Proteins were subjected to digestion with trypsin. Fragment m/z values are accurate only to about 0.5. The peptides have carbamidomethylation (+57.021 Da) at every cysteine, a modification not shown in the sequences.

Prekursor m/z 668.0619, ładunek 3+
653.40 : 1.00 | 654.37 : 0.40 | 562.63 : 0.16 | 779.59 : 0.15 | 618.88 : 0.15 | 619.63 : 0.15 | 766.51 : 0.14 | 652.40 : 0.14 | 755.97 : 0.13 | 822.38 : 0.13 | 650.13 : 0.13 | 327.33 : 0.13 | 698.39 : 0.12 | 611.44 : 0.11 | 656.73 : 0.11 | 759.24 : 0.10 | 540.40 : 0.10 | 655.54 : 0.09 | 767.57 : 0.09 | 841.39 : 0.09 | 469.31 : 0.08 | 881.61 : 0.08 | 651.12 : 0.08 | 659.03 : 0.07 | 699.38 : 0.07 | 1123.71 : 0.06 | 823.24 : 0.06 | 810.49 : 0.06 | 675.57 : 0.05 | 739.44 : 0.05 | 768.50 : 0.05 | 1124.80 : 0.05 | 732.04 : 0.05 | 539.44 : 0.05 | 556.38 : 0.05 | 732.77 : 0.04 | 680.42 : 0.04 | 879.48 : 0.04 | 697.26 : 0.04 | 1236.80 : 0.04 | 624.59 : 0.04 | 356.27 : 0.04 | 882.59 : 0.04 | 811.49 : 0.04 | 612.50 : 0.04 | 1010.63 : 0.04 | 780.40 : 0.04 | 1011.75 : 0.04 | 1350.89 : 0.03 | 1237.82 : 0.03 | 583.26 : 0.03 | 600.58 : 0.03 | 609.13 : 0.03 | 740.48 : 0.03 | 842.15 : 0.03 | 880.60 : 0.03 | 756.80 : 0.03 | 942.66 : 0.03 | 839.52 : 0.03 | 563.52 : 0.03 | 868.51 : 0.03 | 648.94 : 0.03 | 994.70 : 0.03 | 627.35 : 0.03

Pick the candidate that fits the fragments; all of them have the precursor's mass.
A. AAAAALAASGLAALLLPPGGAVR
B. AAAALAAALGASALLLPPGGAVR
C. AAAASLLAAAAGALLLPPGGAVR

A.

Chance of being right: 99%
Fragment annotation:
327.33: y_7(2+) or y_3-18
356.27: b_5
469.31: b_6
540.40: b_7
556.38: y_6
562.63: b_14(2+)
611.44: b_8
612.50: b_8 M+1
618.88: b_15(2+)
624.59: y_13(2+)
653.40: y_7
654.37: y_7 M+1
675.57: b_16(2+)
680.42: b_9-18
698.39: b_9
699.38: b_9 M+1
732.04: y_16(2+)
766.51: y_8
868.51: b_11
1010.63: b_13
1123.71: b_14
1124.80: b_14 M+1
1236.80: b_15
1237.82: b_15 M+1